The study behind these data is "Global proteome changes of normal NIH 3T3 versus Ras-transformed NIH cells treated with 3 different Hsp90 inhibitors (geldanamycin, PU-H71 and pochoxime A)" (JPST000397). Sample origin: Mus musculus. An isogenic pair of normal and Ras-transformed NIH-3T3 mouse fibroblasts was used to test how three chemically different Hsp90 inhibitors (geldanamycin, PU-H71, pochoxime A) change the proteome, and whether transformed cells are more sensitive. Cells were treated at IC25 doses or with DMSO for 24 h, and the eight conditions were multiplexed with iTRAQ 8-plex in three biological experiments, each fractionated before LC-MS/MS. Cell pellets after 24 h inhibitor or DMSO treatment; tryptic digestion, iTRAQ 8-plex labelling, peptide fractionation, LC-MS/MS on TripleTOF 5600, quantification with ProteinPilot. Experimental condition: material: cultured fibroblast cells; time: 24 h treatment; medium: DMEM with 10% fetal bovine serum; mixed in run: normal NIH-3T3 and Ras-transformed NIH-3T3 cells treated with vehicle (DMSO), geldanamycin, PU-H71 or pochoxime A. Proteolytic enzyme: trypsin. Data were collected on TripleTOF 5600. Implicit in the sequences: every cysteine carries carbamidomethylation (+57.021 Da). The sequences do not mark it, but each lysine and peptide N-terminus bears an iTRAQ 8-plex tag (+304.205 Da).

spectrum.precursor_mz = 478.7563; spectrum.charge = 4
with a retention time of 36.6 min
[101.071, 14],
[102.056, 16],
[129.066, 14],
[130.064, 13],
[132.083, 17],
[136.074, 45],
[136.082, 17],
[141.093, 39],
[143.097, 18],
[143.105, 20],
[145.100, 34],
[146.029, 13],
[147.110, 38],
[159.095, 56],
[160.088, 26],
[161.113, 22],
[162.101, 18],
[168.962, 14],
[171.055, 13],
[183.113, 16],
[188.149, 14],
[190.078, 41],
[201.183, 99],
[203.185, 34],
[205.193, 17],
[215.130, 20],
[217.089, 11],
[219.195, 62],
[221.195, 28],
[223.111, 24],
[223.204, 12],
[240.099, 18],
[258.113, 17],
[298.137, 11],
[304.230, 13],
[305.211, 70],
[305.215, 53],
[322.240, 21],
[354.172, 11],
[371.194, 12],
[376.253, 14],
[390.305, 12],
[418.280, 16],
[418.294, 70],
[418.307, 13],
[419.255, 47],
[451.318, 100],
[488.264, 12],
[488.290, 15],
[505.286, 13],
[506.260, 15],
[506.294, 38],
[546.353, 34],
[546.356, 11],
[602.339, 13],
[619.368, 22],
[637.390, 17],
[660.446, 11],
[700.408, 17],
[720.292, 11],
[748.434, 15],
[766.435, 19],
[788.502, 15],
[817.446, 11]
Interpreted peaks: [(451.318, "y1"), (419.255, "b1"), (506.294, "b2"), (619.368, "b3"), (602.339, "b3-NH3"), (817.446, "b5-H2O"), (102.056, "E immonium"), (136.074, "Y immonium"), (305.211, "whole tag")]
Peptide: NSLESYAFNMK (0.90)
Mods: only the fixed ones
Monoisotopic mass: 1911.0022 Da
Share of listed intensity explained: 22%
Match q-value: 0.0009
Stretches of unproven order: E4-M10